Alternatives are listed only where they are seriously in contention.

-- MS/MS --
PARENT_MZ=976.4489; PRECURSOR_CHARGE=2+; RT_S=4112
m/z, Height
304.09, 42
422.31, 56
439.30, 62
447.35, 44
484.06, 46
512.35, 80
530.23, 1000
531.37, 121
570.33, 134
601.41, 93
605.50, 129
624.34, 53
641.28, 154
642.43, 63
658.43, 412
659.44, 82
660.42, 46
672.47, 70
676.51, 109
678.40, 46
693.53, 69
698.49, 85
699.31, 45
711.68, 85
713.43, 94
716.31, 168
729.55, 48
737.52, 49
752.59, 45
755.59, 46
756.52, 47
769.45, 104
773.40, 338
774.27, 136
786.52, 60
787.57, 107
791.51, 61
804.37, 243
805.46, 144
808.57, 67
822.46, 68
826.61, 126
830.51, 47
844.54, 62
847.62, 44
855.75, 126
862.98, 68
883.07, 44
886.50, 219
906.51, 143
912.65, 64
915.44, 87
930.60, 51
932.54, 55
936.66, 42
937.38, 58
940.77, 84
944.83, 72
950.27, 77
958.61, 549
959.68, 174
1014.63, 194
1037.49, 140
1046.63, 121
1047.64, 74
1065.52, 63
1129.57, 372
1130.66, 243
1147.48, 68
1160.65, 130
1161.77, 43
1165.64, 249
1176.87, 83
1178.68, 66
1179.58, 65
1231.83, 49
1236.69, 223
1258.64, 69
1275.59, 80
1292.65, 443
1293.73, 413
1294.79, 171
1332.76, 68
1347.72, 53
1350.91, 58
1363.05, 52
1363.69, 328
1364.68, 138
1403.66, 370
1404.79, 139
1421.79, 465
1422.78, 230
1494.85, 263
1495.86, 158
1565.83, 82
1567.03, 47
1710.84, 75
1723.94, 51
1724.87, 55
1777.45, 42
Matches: {"[+57.0215]-ALSDGNTAQMTEASANWK": "likely"}
Observed mass: 1950.883 Da
Explained peaks:
658.43 y6-H2O
1129.57 b11-H2O
1165.64 y10
1130.66 b11-H2O M+1
1236.69 y11
716.31 b7
805.46 y7
906.51 y8
1037.49 y9
605.50 y5
1046.63 b10
676.51 y6
787.57 b8
769.45 b8-H2O
915.44 b9
698.49 b7-H2O
659.44 y6-H2O M+1
1710.84 y16
1047.64 b10 M+1
1258.64 b12-H2O
1147.48 b11
912.65 y17++
1347.72 b13
447.35 y3

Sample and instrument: The specimen is from Bacillus subtilis subsp. subtilis str. 168. The sample: strain: 168 trp+; material: cells; extract: trypsin digest; method: LTQ Orbitrap Elite, CID. Proteins were digested with trypsin. The spectra were recorded with CID fragmentation. Low-resolution MS/MS; allow 0.5 m/z on fragment masses.